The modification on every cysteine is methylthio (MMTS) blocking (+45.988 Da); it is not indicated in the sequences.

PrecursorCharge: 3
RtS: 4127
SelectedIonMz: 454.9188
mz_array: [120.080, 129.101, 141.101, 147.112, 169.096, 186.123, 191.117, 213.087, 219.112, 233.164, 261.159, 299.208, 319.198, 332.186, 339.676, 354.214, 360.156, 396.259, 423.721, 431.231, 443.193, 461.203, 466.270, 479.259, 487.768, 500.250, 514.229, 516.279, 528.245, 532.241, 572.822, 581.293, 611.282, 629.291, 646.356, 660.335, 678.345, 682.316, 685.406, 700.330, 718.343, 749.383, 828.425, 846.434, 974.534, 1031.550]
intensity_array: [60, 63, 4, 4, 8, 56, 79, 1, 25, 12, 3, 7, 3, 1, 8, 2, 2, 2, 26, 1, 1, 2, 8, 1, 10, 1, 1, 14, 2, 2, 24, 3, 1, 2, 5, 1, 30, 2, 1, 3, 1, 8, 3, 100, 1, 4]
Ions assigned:
120.080: immonium F
129.101: y1-H2O
141.101: internal PA-CO
147.112: y1
169.096: internal PA
186.123: internal GK
191.117: a2
213.087: internal PD
219.112: b2
233.164: internal FI-CO
261.159: internal FI
299.208: internal IGK
319.198: y3
339.676: y6++
354.214: internal GKPA
360.156: internal PDF
396.259: internal IGKP
423.721: y8++
461.203: internal PDFT
466.270: y4
479.259: y9-NH3++
487.768: y9++
516.279: y10++
528.245: internal PAPDF
532.241: internal PDFTA
572.822: y11++
581.293: y5
629.291: internal PAPDFT
646.356: y12++
660.335: y6-H2O
678.345: y6
685.406: b7
749.383: y7
828.425: y8-H2O
846.434: y8
974.534: y9
1031.550: y10
Rank 1: AFIGKPAPDFTAK [0.99]
Elemental formula: C65H99N15O17 | Monoisotopic mass: 1361.7343 Da | Mass error: +0.2 ppm | Share of listed intensity explained: 98% | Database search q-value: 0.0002 | Protein: thioredoxin-dependent peroxiredoxin (HPBE_LOCUS24496, A0A183GP77) | Species: Heligmosomoides polygyrus | Observed mass: 1361.735 Da

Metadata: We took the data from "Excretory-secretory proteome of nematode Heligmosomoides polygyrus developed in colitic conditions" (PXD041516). Source organism: Heligmosomoides polygyrus bakeri. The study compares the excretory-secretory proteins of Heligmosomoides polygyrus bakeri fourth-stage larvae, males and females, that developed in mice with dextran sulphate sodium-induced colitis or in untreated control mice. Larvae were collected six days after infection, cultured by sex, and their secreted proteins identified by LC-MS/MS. Sample details: material: excretory-secretory products; time: L4 stage (6 days post infection). enzyme=trypsin. Acquisition instrument: LTQ Orbitrap Elite.